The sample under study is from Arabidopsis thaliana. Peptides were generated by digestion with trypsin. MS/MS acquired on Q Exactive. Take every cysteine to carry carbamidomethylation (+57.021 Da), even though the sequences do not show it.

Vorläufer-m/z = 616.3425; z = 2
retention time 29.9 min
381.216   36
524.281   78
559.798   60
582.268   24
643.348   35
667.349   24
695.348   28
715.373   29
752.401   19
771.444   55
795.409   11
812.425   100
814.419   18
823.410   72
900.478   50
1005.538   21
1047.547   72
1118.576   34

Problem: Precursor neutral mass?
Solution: The expression (m/z − 1.00728) × 2 evaluates to 1230.670 Da.

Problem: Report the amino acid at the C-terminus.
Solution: Lysine (K).

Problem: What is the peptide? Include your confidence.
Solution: LAFEKYVFSK
Confidence: 0.99
Competing matches: none close

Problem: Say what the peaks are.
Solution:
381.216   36 [y3]
524.281   78 [y8²⁺]
559.798   60 [y9²⁺]
582.268   24 [unknown]
643.348   35 [y5]
667.349   24 [unknown]
695.348   28 [unknown]
715.373   29 [unknown]
752.401   19 [b6]
771.444   55 [y6]
795.409   11 [unknown]
812.425   100 [unknown]
814.419   18 [unknown]
823.410   72 [unknown]
900.478   50 [y7]
1005.538   21 [unknown]
1047.547   72 [y8]
1118.576   34 [y9]

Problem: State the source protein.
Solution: Coatomer subunit zeta-3 (At4g08520, Q8H1F4), residues 40 to 49 (shared; other genes: 1).

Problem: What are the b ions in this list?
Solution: b6.